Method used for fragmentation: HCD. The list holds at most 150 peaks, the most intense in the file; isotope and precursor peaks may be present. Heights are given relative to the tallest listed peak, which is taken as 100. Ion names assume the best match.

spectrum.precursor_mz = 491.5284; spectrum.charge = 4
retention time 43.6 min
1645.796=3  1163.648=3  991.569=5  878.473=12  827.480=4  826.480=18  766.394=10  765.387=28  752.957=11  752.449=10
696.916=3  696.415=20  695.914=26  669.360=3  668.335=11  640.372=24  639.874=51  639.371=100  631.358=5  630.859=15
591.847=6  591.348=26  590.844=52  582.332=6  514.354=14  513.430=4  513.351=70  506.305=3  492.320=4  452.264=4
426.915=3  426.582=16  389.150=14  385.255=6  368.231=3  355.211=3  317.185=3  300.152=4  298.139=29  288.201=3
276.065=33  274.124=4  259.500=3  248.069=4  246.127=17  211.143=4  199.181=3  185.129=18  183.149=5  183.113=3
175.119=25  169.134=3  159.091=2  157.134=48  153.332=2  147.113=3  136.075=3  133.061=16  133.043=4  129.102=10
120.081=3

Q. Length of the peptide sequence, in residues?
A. It contains 17 residues.

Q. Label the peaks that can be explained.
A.
* 175.119 = y1 +R
* 288.201 = y2 +L
* 385.255 = y3 +P
* 513.351 = y4 +K
* 826.480 = y7 +PTD
* 590.844 = y10^2 +PTR
* 639.371 = y11^2 +P
* 426.582 = y11^3
* 695.914 = y12^2 +L
* 752.449 = y13^2 +I
* 185.129 = b2 +AL
* 300.152 = b3 +D
* 368.231 = y3-NH3
* 1163.648 = y10-NH3
* 582.332 = y10-NH3^2
* 630.859 = y11-NH3^2
* 668.335 = b6-H2O
* 765.387 = b7-H2O
* 157.134 = a2
* 183.149 = LP-CO internal
* 211.143 = LP internal
* 246.127 = C[Carbamidomethyl]I-CO internal
* 248.069 = DC[Carbamidomethyl]-CO internal
* 274.124 = C[Carbamidomethyl]I internal
* 276.065 = DC[Carbamidomethyl] internal
* 355.211 = PTR internal
* 389.150 = LDC[Carbamidomethyl] internal
* 452.264 = PPTR internal
* 133.043 = imm C(cam)
* 426.915 = y11^3 isotope
* 514.354 = y4 isotope
* 591.348 = y10^2 isotope
* 591.847 = y10^2 2nd isotope
* 631.358 = y11-NH3^2 isotope
* 639.874 = y11^2 isotope
* 640.372 = y11^2 2nd isotope
* 696.415 = y12^2 isotope
* 696.916 = y12^2 2nd isotope
* 752.957 = y13^2 isotope
* 766.394 = b7-H2O isotope
* 827.480 = y7 isotope

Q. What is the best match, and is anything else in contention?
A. ALDC[Carbamidomethyl]ILPPTRPTDKPLR
Est. probability: 99%

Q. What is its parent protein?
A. Elongation factor 1-alpha 1 (EEF1A1, P68104), residues 231 to 247 (other genes whose proteins hold it: 1).

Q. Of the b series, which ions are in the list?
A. b2 and b3.

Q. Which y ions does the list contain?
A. y1, y2, y3, y4, y7, y10, y11, y12 and y13.